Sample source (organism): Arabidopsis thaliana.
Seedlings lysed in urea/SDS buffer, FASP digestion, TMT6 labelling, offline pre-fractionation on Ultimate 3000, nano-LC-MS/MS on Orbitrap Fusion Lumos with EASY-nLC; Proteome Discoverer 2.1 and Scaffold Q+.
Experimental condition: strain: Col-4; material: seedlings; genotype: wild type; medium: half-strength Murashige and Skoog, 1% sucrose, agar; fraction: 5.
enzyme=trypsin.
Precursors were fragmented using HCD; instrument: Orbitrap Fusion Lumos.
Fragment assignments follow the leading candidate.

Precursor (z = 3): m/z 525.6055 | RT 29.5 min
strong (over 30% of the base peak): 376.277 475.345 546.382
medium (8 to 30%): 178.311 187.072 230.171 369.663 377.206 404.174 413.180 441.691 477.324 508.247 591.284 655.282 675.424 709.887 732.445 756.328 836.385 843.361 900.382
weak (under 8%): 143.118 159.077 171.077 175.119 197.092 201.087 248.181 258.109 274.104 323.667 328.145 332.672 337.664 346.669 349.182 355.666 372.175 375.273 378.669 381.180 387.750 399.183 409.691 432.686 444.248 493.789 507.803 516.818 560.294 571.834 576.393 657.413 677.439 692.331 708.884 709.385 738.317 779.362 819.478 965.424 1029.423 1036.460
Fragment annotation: 376.277 y1 | 475.345 y2 | 546.382 y3 | 675.424 y4 | 732.445 y5 | 819.478 y6 | 377.206 b1 | 508.247 b2 | 655.282 b3 | 756.328 b4 | 843.361 b5 | 900.382 b6 | 1029.423 b7 | 657.413 y4-H2O | 444.248 b2-CH4SO | 591.284 b3-CH4SO | 692.331 b4-CH4SO | 738.317 b4-H2O | 779.362 b5-CH4SO | 836.385 b6-CH4SO | 965.424 b7-CH4SO | 1036.460 b8-CH4SO | 159.077 int GE-CO | 187.072 int GE | 201.087 int EA | 258.109 int GEA | 274.104 int SGE | 230.171 intact tag
Suggested sequence: (tmt)-M(ox)MM(ox)TSGEAVK(tmt)
Reliability: probable
PTMs: a TMT 6/10/11-plex tag on the N-terminus, oxidation on M1, oxidation on M3 and a TMT 6/10/11-plex tag on K10
Molecular formula: C59[13C]8H117N13[15N]2O21S3
Calculated mass: 1573.7920 Da
Error: +1.7 ppm
Share of listed intensity explained: 69%
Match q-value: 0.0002